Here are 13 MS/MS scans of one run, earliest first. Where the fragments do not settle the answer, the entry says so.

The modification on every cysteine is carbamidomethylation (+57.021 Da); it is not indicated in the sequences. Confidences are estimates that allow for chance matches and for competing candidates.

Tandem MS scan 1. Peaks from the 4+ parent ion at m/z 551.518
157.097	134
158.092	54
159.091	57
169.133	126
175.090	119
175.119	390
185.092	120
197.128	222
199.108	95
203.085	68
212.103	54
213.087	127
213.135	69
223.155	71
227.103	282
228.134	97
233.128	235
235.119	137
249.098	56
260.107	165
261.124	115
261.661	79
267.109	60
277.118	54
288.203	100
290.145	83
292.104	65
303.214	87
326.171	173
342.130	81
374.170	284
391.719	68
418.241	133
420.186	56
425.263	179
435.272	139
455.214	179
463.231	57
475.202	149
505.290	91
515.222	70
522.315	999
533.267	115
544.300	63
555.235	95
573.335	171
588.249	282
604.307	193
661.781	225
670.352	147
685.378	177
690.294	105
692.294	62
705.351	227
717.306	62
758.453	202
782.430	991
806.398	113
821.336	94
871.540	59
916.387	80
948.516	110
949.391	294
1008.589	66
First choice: MQAHSHEQPEFVPYPHLR
How sure: almost certain
Runners-up: -
Explained intensity: 63%
Organism: Dicentrarchus labrax
Peak annotations: 158.092 y1-NH3+, 169.133 VP-CO internal, 175.119 y1+, 197.128 VP internal, 199.108 PE-CO internal, 213.135 y3++, 227.103 PE internal, 233.128 PY-CO internal, 235.119 PH internal, 249.098 HE-H2O internal, 260.107 b2+, 261.124 PY internal, 261.661 y4++, 267.109 HE internal, 277.118 EF internal, 288.203 y2+, 374.170 PEF internal, 391.719 y6++, 425.263 y3+, 475.202 b8++, 505.290 y4-NH3+, 522.315 y4+, 555.235 b5+, 588.249 b10++, 661.781 b11++, 685.378 y5+, 692.294 b6+, 782.430 y6+, 821.336 b7+, 949.391 b8+

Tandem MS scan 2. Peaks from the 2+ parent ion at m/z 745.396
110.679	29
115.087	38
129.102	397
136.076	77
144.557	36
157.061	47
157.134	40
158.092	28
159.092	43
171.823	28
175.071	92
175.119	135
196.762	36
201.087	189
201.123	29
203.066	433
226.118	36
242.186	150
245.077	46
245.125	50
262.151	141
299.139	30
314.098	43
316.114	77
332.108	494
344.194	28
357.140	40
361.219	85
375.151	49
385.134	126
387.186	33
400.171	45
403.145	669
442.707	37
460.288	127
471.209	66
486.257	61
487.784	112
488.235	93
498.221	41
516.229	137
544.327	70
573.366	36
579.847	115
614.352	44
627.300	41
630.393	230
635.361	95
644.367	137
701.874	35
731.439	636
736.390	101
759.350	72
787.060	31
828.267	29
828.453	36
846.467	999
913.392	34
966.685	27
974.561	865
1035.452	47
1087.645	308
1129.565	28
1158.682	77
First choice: SDEALKDTGLVVSR
How sure: almost certain
Runners-up: -
Explained intensity: 85%
Peak annotations: 158.092 y1-NH3+, 175.071 a2+, 175.119 y1+, 201.087 EA internal, 203.066 b2+, 242.186 LK internal, 245.077 DE internal, 245.125 y2-NH3+, 262.151 y2+, 314.098 b3-H2O+, 316.114 DEA internal, 332.108 b3+, 344.194 y3-NH3+, 361.219 y3+, 375.151 a4+, 385.134 b4-H2O+, 387.186 DTGL internal, 403.145 b4+, 460.288 y4+, 487.784 y9++, 488.235 a5+, 498.221 b5-H2O+, 516.229 b5+, 544.327 y10++, 573.366 y5+, 579.847 y11++, 627.300 b6-NH3+, 630.393 y6+, 635.361 y12-H2O++, 644.367 y12++, 701.874 y13++, 731.439 y7+, 736.390 precursor-H2O++, 759.350 b7+, 828.453 y8-H2O+, 846.467 y8+, 974.561 y9+, 1087.645 y10+, 1129.565 b11+, 1158.682 y11+

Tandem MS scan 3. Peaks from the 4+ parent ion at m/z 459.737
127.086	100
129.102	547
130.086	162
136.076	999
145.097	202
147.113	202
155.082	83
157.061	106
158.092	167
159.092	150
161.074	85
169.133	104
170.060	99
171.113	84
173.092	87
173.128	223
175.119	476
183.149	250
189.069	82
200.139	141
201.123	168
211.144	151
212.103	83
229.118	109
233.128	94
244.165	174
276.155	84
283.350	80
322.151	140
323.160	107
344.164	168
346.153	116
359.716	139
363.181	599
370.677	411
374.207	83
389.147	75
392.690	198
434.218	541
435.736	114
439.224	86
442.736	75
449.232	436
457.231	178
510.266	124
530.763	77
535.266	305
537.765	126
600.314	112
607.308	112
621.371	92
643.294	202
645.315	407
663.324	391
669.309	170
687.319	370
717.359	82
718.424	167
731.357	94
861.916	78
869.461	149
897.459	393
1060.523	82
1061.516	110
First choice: RYHETPLYLGATAGMR
How sure: almost certain
Runners-up: -
Explained intensity: 62%
Organism: Dicentrarchus labrax
Peak annotations: 136.076 imm Y, 145.097 AT-CO internal, 155.082 AT-H2O internal, 158.092 y1-NH3+, 161.074 GM-CO internal, 171.113 LG internal, 173.092 AT internal, 175.119 y1+, 183.149 PL-CO internal, 189.069 GM internal, 211.144 PL internal, 229.118 b3++, 323.160 y7-H2O++, 344.164 b5++, 346.153 y3-NH3+, 363.181 y3+, 374.207 PLY internal, 392.690 b6++, 434.218 y4+, 439.224 b3-H2O+, 449.232 b7++, 457.231 b3+, 530.763 b8++, 535.266 y5+, 607.308 b10-NH3++, 645.315 y7-H2O+, 663.324 y7+, 669.309 b5-H2O+, 687.319 b5+, 869.461 a7+, 897.459 b7+, 1060.523 b8+

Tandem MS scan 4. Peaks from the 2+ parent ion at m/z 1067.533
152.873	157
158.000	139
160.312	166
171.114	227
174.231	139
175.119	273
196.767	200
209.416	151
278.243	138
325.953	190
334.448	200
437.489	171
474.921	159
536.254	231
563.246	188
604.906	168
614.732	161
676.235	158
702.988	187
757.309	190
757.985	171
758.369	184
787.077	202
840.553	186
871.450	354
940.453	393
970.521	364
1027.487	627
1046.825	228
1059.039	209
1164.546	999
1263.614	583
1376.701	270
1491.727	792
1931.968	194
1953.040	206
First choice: VAGASEKDIVHSGLAYTMER
How sure: highly likely
Runners-up: -
Explained intensity: 55%
Peak annotations: 171.114 b2+, 175.119 y1+, 536.254 y4+, 758.369 b8+, 871.450 b9+, 940.453 y8+, 970.521 b10+, 1027.487 y9+, 1164.546 y10+, 1263.614 y11+, 1376.701 y12+, 1491.727 y13+

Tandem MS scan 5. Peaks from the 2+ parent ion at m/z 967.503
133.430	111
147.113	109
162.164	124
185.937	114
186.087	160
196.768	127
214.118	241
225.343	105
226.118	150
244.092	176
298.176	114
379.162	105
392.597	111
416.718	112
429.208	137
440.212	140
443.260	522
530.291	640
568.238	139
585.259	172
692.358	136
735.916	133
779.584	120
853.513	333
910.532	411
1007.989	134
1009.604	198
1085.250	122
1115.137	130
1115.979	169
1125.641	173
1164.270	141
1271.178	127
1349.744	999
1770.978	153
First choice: VNAGDQPGADVGPLISPQAK
How sure: highly likely
Runners-up: -
Explained intensity: 64%
Peak annotations: 147.113 y1+, 186.087 NA internal, 214.118 b2+, 226.118 QP internal, 244.092 DQ internal, 298.176 ISP internal, 440.212 PGADV internal, 443.260 y4+, 530.291 y5+, 568.238 b6-NH3+, 585.259 b6+, 853.513 y8+, 910.532 y9+, 1009.604 y10+, 1349.744 y14+

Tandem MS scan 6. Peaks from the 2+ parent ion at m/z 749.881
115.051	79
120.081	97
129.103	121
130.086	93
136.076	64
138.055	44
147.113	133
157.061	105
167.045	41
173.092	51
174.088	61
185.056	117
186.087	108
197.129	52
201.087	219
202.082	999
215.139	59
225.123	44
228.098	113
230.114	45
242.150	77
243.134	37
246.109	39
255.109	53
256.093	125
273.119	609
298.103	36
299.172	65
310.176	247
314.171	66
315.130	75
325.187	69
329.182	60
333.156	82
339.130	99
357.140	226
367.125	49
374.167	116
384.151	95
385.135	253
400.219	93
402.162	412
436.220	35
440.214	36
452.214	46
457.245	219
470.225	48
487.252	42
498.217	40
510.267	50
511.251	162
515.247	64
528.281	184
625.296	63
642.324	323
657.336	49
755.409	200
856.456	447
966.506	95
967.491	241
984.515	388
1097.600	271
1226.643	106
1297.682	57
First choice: SNAEIQTINAFYK
How sure: almost certain
Runners-up: -
Explained intensity: 88%
Organism: Dicentrarchus labrax
Peak annotations: 120.081 imm F, 129.103 y1-H2O+, 130.086 y1-NH3+, 136.076 imm Y, 147.113 y1+, 173.092 AE-CO internal, 174.088 a2+, 185.056 b2-NH3+, 186.087 NA internal, 197.129 TI-H2O internal, 201.087 AE internal, 202.082 b2+, 215.139 TI internal, 225.123 EI-H2O internal, 230.114 QT internal, 242.150 IQ internal, 243.134 EI internal, 255.109 b3-H2O+, 256.093 b3-NH3+, 273.119 b3+, 299.172 INA internal, 310.176 y2+, 314.171 AEI internal, 315.130 NAE internal, 329.182 TIN internal, 333.156 NAF internal, 374.167 a4+, 384.151 b4-H2O+, 385.135 b4-NH3+, 400.219 TINA internal, 402.162 b4+, 440.214 y3-NH3+, 457.245 y3+, 487.252 a5+, 498.217 b5-NH3+, 510.267 y4-H2O+, 511.251 y4-NH3+, 515.247 b5+, 528.281 y4+, 625.296 b6-H2O+, 642.324 y5+, 755.409 y6+, 856.456 y7+, 966.506 y8-H2O+, 967.491 y8-NH3+, 984.515 y8+, 1097.600 y9+, 1226.643 y10+, 1297.682 y11+

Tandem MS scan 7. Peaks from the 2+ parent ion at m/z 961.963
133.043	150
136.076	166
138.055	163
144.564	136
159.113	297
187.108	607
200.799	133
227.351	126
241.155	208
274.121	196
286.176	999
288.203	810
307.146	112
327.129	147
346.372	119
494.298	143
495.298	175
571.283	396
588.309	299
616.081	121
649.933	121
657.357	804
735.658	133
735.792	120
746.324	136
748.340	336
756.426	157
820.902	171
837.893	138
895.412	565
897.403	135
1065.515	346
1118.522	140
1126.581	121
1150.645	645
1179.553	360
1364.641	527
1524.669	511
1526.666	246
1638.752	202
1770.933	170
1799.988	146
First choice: SVVICGQNGIFCGGADIR
How sure: almost certain
Runners-up: -
Explained intensity: 55%
Organism: Dicentrarchus labrax
Peak annotations: 133.043 imm C(cam), 159.113 a2+, 187.108 b2+, 274.121 IC internal, 286.176 b3+, 288.203 y2+, 571.283 y6-NH3+, 588.309 y6+, 748.340 y7+, 895.412 y8+, 1065.515 y10+, 1179.553 y11+, 1364.641 y13+, 1524.669 y14+

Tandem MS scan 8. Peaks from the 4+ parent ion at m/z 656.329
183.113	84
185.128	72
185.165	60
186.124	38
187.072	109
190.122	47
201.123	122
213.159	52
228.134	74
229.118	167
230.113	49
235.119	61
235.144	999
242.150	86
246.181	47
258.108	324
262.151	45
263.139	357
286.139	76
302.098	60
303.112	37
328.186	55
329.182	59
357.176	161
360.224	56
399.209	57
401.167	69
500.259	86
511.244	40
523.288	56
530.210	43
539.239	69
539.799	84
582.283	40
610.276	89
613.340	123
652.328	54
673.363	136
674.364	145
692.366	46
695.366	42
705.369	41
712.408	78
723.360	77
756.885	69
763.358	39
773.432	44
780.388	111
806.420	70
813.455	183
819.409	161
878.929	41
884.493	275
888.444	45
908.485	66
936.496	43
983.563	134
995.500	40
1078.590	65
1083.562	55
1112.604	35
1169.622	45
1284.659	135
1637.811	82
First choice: YVLAGMNVHPAEFDGLKQEYNVK
How sure: highly likely
Runners-up: -
Explained intensity: 38%
Organism: Dicentrarchus labrax
Peak annotations: 235.144 a2+, 242.150 LAG internal, 246.181 y2+, 262.151 y4++, 263.139 b2+, 286.139 DGL internal, 303.112 GMN internal, 360.224 y3+, 523.288 y4+, 539.799 y9++, 652.328 y5+, 763.358 y6-NH3+, 780.388 y6+, 819.409 y14++, 878.929 y15-H2O++, 908.485 y7+, 1078.590 y9+, 1637.811 y14+

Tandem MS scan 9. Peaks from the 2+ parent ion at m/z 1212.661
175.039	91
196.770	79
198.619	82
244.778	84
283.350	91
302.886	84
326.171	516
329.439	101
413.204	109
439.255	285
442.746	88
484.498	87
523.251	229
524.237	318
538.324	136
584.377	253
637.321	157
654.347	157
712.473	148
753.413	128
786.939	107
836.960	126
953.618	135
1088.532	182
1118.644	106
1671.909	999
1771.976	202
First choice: QSPIDIVPGQASYDAGLKPLNLK
How sure: about even
Runners-up: -
Peak annotations: 326.171 PID internal, 413.204 SPID internal, 439.255 PIDI internal, 523.251 b5-H2O+, 524.237 b5-NH3+, 538.324 PIDIV internal, 584.377 y5+, 637.321 b6-NH3+, 654.347 b6+, 712.473 y6+, 753.413 b7+, 953.618 y9+, 1671.909 y16+

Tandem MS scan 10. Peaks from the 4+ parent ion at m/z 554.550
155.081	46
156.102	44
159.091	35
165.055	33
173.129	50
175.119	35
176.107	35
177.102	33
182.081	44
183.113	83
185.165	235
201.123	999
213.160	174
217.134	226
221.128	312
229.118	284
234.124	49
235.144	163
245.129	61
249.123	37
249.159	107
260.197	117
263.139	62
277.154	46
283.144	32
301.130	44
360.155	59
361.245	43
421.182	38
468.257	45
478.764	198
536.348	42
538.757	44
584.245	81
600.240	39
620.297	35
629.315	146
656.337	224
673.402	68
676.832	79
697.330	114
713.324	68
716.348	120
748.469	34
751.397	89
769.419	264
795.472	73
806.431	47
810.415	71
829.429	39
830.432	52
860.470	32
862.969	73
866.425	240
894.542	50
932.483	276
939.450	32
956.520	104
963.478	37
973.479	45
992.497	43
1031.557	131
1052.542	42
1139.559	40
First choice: DLVYIGLRDVDPGEHYILK
How sure: highly likely
Runners-up: -
Explained intensity: 33%
Organism: Dicentrarchus labrax
Peak annotations: 201.123 a2+, 229.118 b2+, 260.197 y2+, 421.182 PGEH internal, 478.764 y8++, 536.348 y4+, 584.245 PGEHY internal, 673.402 y5+, 697.330 PGEHYI internal, 806.431 y14++, 862.969 y15++, 956.520 y8+

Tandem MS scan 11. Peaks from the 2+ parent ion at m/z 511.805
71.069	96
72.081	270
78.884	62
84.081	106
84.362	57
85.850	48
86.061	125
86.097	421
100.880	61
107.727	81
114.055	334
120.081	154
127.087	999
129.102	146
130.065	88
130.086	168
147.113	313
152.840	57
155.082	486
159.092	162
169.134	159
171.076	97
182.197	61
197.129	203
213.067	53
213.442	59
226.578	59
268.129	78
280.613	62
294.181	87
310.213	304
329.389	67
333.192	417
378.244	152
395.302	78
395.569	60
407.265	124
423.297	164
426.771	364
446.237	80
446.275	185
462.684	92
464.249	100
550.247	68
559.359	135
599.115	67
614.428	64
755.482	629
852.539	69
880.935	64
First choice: (+42.01)-AGPPVIIWK
How sure: almost certain
Runners-up: -
Explained intensity: 82%
Organism: Dicentrarchus labrax
Peak annotations: 72.081 imm V, 84.081 imm K-NH3, 86.061 a1+, 86.097 imm L/I, 114.055 b1+, 127.087 GP-CO internal, 129.102 y1-H2O+, 130.086 y1-NH3+, 147.113 y1+, 155.082 GP internal, 159.092 imm W, 169.134 PV-CO internal, 171.076 b2+, 197.129 PV internal, 268.129 b3+, 294.181 PPV internal, 310.213 PVI internal, 333.192 y2+, 378.244 y6++, 407.265 PPVI internal, 423.297 PVII internal, 426.771 y7++, 446.237 b5-H2O+, 446.275 y3+, 464.249 b5+, 559.359 y4+, 755.482 y6+, 852.539 y7+

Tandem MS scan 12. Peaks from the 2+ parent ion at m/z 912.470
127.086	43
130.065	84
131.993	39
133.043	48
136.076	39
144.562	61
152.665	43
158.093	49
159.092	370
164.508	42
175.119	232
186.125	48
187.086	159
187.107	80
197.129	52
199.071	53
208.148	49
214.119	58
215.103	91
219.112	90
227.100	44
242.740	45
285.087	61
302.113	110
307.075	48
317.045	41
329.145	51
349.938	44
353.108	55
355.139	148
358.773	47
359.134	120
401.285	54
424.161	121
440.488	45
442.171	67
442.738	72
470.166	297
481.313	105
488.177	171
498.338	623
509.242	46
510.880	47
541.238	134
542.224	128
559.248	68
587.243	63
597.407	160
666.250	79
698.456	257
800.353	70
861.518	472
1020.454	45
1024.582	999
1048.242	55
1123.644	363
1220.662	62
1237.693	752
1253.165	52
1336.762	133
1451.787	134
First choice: EGWDVNVYYTVPLIR
How sure: almost certain
Runners-up: -
Explained intensity: 76%
Peak annotations: 136.076 imm Y, 158.093 y1-NH3+, 159.092 imm W, 175.119 y1+, 186.125 VN-CO internal, 187.107 DV-CO internal, 197.129 VP internal, 214.119 VN internal, 215.103 DV internal, 302.113 WD internal, 329.145 DVN internal, 355.139 b3-H2O+, 359.134 GWD internal, 401.285 y3+, 470.166 b4-H2O+, 481.313 y4-NH3+, 488.177 b4+, 498.338 y4+, 559.248 a5+, 587.243 b5+, 597.407 y5+, 698.456 y6+, 800.353 b7+, 861.518 y7+, 1024.582 y8+, 1123.644 y9+, 1220.662 y10-NH3+, 1237.693 y10+, 1336.762 y11+, 1451.787 y12+

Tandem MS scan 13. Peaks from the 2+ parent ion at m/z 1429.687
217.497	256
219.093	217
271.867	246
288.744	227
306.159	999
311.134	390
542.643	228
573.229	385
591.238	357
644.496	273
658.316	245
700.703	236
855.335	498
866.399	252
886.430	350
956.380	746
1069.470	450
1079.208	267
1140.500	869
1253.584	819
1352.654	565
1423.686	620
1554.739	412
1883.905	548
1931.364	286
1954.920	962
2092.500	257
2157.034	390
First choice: EAQFDITVASEIMAVLALTSSMEDMR
How sure: highly likely
Runners-up: -
Explained intensity: 73%
Peak annotations: 306.159 y2+, 311.134 b3-H2O+, 573.229 b5-H2O+, 591.238 b5+, 855.335 y7+, 886.430 b8-H2O+, 956.380 y8+, 1069.470 y9+, 1140.500 y10+, 1253.584 y11+, 1352.654 y12+, 1423.686 y13+, 1554.739 y14+, 1883.905 y17+, 1954.920 y18+

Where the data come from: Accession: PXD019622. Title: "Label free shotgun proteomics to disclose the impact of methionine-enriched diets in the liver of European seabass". The material is from Dicentrarchus labrax. Recorded for this sample: material: liver; time: 85 days of feeding. For digestion, trypsin was used. The peptides were measured on Q Exactive.